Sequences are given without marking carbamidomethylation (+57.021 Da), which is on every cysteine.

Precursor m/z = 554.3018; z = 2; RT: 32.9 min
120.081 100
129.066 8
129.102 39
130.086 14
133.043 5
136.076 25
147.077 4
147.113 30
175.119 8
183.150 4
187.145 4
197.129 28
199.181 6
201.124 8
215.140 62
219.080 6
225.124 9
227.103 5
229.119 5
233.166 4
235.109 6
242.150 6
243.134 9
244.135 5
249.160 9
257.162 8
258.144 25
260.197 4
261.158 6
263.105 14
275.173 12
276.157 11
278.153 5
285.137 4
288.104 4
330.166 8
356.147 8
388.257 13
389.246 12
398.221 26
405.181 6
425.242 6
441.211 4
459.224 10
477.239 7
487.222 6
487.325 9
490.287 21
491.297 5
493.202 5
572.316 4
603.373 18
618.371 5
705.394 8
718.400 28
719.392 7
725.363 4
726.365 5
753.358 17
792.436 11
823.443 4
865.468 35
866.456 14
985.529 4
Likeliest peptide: EIFDITIEK [99%]
Modified residues: none; Molecular formula: C51H82N10O17; Monoisotopic mass: 1106.5859 Da; Mass error: +2.8 ppm; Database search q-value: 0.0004; Observed mass: 1106.589 Da
Annotated peaks:
immonium F: 120.081
y1-H2O: 129.102
y1-NH3: 130.086
y1: 147.113
DI-CO internal: 201.124
a2: 215.140
b2-H2O: 225.124
DI internal: 229.119
FD-CO internal: 235.109
b2: 243.134
y2-H2O: 258.144
FD internal: 263.105
y2: 276.157
DIT internal: 330.166
FDIT internal: 477.239
b4-H2O: 487.222
y4: 490.287
y5: 603.373
y6: 718.400
y7: 865.468
Further peaks fit a co-eluting peptide: LFHPEEISSMVLQK (3+), giving y2 275.173, y3 388.257, b3 398.221, y4 487.325, y6 705.394, b6 753.358, y7 792.436

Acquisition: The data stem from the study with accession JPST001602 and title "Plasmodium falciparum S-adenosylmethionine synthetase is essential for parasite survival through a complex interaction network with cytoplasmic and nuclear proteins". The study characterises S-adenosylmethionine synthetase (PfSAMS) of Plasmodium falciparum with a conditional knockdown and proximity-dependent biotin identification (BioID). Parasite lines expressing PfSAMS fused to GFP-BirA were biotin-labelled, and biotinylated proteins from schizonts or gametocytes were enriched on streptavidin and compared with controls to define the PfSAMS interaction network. Sample details: organism: Plasmodium falciparum; strain: NF54; extract: streptavidin pull-down of biotinylated proteins; method: nanoLC-MS/MS Orbitrap Exploris 480 DDA positive mode. Peptides were produced with trypsin as the protease. The experiment used HCD for fragmentation.